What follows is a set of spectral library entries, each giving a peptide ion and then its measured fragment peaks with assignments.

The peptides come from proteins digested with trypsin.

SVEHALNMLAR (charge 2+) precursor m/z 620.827
86.096 1.00 = Imm-L/I | 102.055 0.09 = Imm-E | 110.071 0.17 = Imm-H |
120.081 0.06 | 129.102 0.08 | 130.086 0.04 |
136.076 0.47 | 143.118 0.05 | 147.113 0.06 |
159.113 0.17 = a2 | 175.119 0.05 = y1 | 183.149 0.06 |
185.164 0.06 | 187.108 0.05 = b2 | 193.097 0.08 |
201.123 0.04 | 221.091 0.19 | 244.165 0.24 |
244.497 0.03 | 266.096 0.04 | 284.125 0.05 |
334.177 0.22 | 531.382 0.04 | 567.246 0.06 |
604.317 0.06 = y5 | 717.415 0.07 = y6 | 738.783 0.05 |
788.437 0.06 = y7 | 789.453 0.08 | 809.399 0.17 |
889.506 0.06 | 908.477 0.06 = y8-NH3
ID confidence: 0.99

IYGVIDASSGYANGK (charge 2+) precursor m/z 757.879
109.265 0.10 | 129.102 0.18 = y1-H2O | 129.918 0.11 |
136.076 1.00 = Imm-Y | 154.457 0.12 | 165.366 0.11 |
186.804 0.11 | 220.794 0.11 | 249.159 0.82 = a2 |
277.154 0.47 = b2 | 299.060 0.17 | 312.938 0.12 |
318.177 0.16 = y3 | 334.176 0.69 = b3 | 379.087 0.12 |
389.219 0.16 = y4 | 405.249 0.15 | 465.005 0.12 |
704.268 0.12 | 711.968 0.12 | 783.374 0.13 |
815.901 0.13 | 848.011 0.14 | 969.424 0.17 = y10 |
1082.506 0.43 = y11 | 1238.599 0.20 = y13
ID confidence: 0.99

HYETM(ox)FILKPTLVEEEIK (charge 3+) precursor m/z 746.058
199.108 0.06 = internal PT | 201.123 0.07 | 215.139 0.06 = internal TL |
230.150 0.08 | 233.166 0.10 = internal FI-CO | 242.187 0.25 = y2-H2O |
254.112 0.05 | 260.197 0.26 = y2 | 261.159 0.08 = internal FI |
273.135 0.31 = a2 | 294.180 0.07 | 300.119 0.07 |
301.129 0.49 = b2 | 371.228 0.08 = y3-H2O | 411.261 0.09 = internal PTLV |
420.188 0.05 | 518.282 0.08 = y4 | 540.296 0.06 |
614.255 0.06 = b5-CH4SO | 614.605 0.08 | 678.257 0.23 = b5 |
761.325 0.08 = b6-CH4SO | 798.389 0.08 | 825.321 0.30 = b6 |
863.391 0.08 | 874.407 0.20 = b7-CH4SO | 876.428 0.07 |
903.485 0.06 | 927.450 0.06 | 938.412 0.43 = b7 |
960.524 0.11 = y8 | 987.497 0.10 = b8-CH4SO | 1039.547 0.09 |
1051.492 0.24 = b8 | 1052.510 0.14 | 1053.485 0.08 |
1057.576 1.00 = y9 | 1229.275 0.06 | 1298.769 0.10 |
1299.743 0.08
ID confidence: 0.99